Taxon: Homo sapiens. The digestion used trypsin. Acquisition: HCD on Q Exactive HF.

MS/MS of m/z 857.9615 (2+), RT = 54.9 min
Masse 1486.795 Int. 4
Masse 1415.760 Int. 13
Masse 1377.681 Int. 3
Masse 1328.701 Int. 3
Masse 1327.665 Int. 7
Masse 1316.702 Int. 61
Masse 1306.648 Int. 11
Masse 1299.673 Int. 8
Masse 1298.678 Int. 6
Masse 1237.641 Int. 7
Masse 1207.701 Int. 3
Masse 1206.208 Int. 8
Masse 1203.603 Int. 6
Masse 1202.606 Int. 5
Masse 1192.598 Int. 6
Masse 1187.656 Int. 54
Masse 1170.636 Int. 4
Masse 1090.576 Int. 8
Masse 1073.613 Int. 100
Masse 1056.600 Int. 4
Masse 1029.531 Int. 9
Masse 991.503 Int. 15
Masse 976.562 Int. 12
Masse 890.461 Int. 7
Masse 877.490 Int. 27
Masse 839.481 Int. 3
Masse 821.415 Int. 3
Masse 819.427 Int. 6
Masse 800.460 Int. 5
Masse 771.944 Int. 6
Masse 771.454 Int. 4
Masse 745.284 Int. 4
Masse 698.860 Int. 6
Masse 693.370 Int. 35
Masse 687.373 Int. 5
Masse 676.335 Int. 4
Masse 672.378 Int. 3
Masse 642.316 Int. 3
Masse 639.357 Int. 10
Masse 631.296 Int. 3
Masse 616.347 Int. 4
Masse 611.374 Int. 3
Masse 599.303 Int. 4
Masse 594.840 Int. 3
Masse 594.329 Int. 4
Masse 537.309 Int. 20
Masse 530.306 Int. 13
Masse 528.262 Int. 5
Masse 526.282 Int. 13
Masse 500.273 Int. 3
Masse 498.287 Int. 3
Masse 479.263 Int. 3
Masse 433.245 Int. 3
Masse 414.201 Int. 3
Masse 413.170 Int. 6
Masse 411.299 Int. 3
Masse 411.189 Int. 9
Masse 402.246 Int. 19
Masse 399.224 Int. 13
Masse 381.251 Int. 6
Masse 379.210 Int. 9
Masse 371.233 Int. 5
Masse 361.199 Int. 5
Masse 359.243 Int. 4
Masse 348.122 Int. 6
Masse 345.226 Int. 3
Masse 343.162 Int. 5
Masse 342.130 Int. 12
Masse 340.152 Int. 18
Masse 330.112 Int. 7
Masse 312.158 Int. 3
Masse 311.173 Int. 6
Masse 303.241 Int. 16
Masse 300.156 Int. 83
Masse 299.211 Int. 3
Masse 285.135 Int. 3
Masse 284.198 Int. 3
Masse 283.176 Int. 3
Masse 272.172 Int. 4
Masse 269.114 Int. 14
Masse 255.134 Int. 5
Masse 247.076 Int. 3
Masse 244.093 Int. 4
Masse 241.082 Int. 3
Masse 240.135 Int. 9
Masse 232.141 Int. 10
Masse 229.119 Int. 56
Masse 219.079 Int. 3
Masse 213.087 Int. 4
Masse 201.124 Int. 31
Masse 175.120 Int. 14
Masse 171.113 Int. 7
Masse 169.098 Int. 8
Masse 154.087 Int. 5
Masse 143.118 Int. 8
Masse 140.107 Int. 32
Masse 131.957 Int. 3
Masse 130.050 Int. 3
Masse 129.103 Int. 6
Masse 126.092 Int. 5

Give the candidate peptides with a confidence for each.
DLAVENPVK(+56.03)YQGLGR (confidence 90%)

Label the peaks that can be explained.
175.120 y1, 232.141 y2, 345.226 y3, 402.246 y4, 530.306 y5, 693.370 y6, 877.490 y7, 976.562 y8, 1073.613 y9, 537.309 y9++, 1187.656 y10, 594.329 y10++, 1316.702 y11, 1415.760 y12, 1486.795 y13, 229.119 b2, 300.156 b3, 399.224 b4, 528.262 b5, 642.316 b6, 676.335 y6-NH3, 1170.636 y10-NH3, 1298.678 y11-H2O, 1299.673 y11-NH3, 821.415 b8-NH3, 201.124 a2, 500.273 a5, 143.118 int AV-CO, 171.113 int AV, 244.093 int EN, 284.198 int VK(+56.03), 311.173 int NPV, 343.162 int VEN, 381.251 int PVK(+56.03), 414.201 int AVEN

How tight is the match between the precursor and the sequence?
Error +2.0 ppm vs. calculated m/z 857.9598.

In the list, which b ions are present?
b2, b3, b4, b5 and b6.

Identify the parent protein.
Mitochondrial chaperone BCS1 (BCS1L, Q9Y276), residues 292 to 306.